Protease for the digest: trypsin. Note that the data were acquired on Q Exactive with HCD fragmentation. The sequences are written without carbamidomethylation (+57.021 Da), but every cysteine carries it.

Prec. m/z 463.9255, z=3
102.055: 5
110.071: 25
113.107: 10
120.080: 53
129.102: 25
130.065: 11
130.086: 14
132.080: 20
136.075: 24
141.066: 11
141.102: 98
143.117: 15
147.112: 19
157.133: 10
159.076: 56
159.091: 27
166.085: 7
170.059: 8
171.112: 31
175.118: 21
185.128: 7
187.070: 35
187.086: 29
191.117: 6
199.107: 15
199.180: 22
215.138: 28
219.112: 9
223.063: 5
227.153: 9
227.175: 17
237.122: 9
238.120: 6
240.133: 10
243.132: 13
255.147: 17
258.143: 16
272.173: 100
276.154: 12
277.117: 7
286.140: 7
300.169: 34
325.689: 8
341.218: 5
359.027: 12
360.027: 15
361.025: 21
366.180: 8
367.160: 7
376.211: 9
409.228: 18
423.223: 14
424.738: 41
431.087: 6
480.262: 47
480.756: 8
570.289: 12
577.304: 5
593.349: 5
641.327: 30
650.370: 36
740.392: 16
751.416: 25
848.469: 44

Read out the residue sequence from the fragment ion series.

The precursor sits at m/z 463.9255 with charge 3+, so the neutral mass is 1388.755 Da.

Start at 19.018 (water plus a proton) and follow the y series from the C-terminus:
y1 175.118: +156.100 = R
y2 272.173: +97.055 = P
y3 409.228: +137.055 = H
y4 480.262: +71.034 = A
y5 593.349: +113.087 = L/I
y6 650.370: +57.021 = G
y7 751.416: +101.046 = T
y8 848.469: +97.053 = P
The last y ion falls 541.29 short of MH+, which corresponds to a gap of unknown composition

b series, reading in from the N-terminus, initial value a proton (1.007):
b2 300.169: +299.162 = a gap that fits L/I + W (order open)
b(n) 740.392: +440.223 = a gap of unknown composition

b 300.169 plus y 848.469 differs from the neutral mass plus two protons by 242.13 = a gap that fits E + L/I, or K + N (order open)

So far the sequence reads [gap 299.162][gap 242.13]PTGLAHPR, with masses in place of the unread parts. L stands for leucine or isoleucine, which have the same mass.

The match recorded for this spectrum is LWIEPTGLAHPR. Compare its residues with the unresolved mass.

Gap 299.162 -> LW (299.163)
Gap 242.13 -> IE (242.127)
Its calculated mass is 1388.756 Da, and the precursor gives 1388.755.

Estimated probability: 0.99
Assigned peaks: 102.055 -> E immonium | 110.071 -> H immonium | 159.091 -> W immonium | 175.118 -> y(1) | 255.147 -> y(2)-NH3 | 272.173 -> y(2) | 300.169 -> b(2) | 325.689 -> y(6) 2+ | 376.211 -> y(7) 2+ | 409.228 -> y(3) | 424.738 -> y(8) 2+ | 480.262 -> y(4) | 577.304 -> int. PTGLAH | 593.349 -> y(5) | 650.370 -> y(6) | 740.392 -> b(6) | 751.416 -> y(7) | 848.469 -> y(8)